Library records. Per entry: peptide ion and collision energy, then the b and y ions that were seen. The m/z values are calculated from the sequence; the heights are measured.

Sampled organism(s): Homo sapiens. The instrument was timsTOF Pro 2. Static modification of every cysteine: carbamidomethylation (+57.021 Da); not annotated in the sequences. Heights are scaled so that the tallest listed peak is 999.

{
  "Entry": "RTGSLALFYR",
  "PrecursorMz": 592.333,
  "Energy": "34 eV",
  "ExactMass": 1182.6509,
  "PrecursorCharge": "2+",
  "mzs": [485.251,586.331,598.335,699.415,846.483,1027.557],
  "intensities": [378,999,327,175,259,240],
  "assignment": ["y3+","b6+","y4+","b7+","b8+","y9+"]
}

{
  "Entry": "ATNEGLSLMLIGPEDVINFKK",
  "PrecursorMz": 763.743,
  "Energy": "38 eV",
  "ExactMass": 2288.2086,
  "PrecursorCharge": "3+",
  "mzs": [586.283,630.353,649.403,852.474,863.499,937.526,992.541,1002.048,1089.594,1146.615],
  "intensities": [588,758,588,999,477,699,673,705,908,405],
  "assignment": ["b6+","y11++","y5+","y15++","y7+","y17++","y8+","y18++","y9+","y10+"]
}

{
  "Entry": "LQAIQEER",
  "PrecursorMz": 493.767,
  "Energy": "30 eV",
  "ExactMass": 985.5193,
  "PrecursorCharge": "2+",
  "mzs": [242.150,304.162,313.187,433.204,745.384,873.442],
  "intensities": [348,448,731,341,999,371],
  "assignment": ["b2+","y2+","b3+","y3+","y6+","y7+"]
}